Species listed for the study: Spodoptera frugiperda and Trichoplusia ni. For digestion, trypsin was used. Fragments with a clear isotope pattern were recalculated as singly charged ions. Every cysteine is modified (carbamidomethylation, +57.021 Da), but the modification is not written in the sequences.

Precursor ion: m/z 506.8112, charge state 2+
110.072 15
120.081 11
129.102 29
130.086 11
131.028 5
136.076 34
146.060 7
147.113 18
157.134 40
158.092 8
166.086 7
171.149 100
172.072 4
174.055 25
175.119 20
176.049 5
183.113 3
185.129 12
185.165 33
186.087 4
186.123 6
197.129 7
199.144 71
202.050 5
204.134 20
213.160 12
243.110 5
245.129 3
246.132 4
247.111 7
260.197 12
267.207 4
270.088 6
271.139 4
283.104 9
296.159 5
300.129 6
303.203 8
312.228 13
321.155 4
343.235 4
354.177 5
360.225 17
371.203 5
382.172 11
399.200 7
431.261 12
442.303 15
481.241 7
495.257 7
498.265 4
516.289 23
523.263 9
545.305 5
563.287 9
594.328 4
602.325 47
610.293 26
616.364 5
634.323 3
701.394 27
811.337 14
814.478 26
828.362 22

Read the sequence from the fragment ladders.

Neutral precursor mass: 1011.608 Da, from m/z 506.8112 at charge 2+.

y series, reading in from the C-terminus, initial value water plus a proton (19.018):
y1 147.113: +128.095 = K
y2 204.134: +57.021 = G
y3 303.203: +99.069 = V
y4 360.225: +57.022 = G
y5 431.261: +71.036 = A
y6 545.305: +114.044 = N
y7 602.325: +57.020 = G
y8 701.394: +99.069 = V
y9 814.478: +113.084 = L/I
From the last y ion to the intact peptide (MH+): 198.14 = perhaps V + V

b ions, from the N-terminus, starting at a proton (1.007):
b2 199.144: +198.137 = perhaps V + V
b3 312.228: +113.084 = L/I

Result: <gap 198.137>LVGNAGVGK, incomplete where a mass is shown. L = Leu or Ile.

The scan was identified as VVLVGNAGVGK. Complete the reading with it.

VV weighs 198.137, for the gap of 198.137.
Calculated mass 1011.608 Da; observed 1011.608 Da.

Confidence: 0.99
Interpreted peaks: 129.102 y1-H2O | 130.086 y1-NH3 | 147.113 y1 | 158.092 internal-NA-CO | 171.149 a2 | 172.072 internal-GN | 185.165 internal-VL-CO | 186.087 internal-NA | 186.123 y2-H2O | 199.144 b2 | 204.134 y2 | 213.160 internal-VL | 243.110 internal-GNA | 271.139 internal-VGN | 300.129 internal-GNAG | 303.203 y3 | 312.228 b3 | 360.225 y4 | 431.261 y5 | 545.305 y6 | 602.325 y7 | 701.394 y8 | 814.478 y9